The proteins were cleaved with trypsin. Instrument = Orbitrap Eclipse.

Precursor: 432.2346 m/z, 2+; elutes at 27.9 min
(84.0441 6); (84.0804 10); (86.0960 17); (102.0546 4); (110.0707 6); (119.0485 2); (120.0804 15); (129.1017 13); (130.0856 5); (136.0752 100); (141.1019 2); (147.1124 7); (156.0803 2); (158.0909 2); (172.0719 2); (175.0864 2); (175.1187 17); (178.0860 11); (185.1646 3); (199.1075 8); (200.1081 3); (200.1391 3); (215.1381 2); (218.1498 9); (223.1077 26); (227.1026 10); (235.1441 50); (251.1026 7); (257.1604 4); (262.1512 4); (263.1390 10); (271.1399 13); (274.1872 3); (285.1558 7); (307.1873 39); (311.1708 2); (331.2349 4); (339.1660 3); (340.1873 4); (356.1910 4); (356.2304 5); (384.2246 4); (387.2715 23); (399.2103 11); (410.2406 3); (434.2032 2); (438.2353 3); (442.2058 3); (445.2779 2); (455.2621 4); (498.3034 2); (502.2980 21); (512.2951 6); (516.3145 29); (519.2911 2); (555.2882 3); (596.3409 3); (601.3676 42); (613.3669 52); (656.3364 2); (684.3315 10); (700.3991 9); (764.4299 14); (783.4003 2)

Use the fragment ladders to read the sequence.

The precursor is at m/z 432.2346, its charge is 2+, and its neutral mass is 862.455 Da.

y series, read from the C-terminus, beginning at water plus a proton (19.018):
y1 175.1187: +156.1009 = R
y2 274.1872: +99.0685 = V
y3 387.2715: +113.0843 = L/I
y4 516.3145: +129.0430 = E
y5 613.3669: +97.0524 = P
y6 700.3991: +87.0322 = S
From: last y ion; to: whole peptide (MH+); difference: 163.06 = Y

This spectrum was matched to YSPEIVR, which has a computed mass of 862.455 Da. The steps do not tell L from I, so the letters chosen there are not shown by the ladders.

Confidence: high
Assigned peaks:
| m/z | ion |
|---|---|
| 175.1187 | y1 |
| 274.1872 | y2 |
| 387.2715 | y3 |
| 516.3145 | y4 |
| 613.3669 | y5 |
| 307.1873 | y5^2 |
| 700.3991 | y6 |
| 251.1026 | b2 |
| 158.0909 | y1-17 |
| 257.1604 | y2-17 |
| 498.3034 | y4-18 |
| 596.3409 | y5-17 |
| 223.1077 | a2 |
| 199.1075 | internal-PE-28 |
| 227.1026 | internal-PE |
| 340.1873 | internal-PEI |
| 84.0441 | imm E-18 |
| 86.0960 | imm L/I |
| 102.0546 | imm E |
| 136.0752 | imm Y |
Likely interfering peptide: VYVGNLAK, 2+, precursor 432.25. Ions: y1 147.1124, y2 218.1498, b2 263.1390, y3 331.2349, y4 445.2779, y5 502.2980, y6 601.3676, y7 764.4299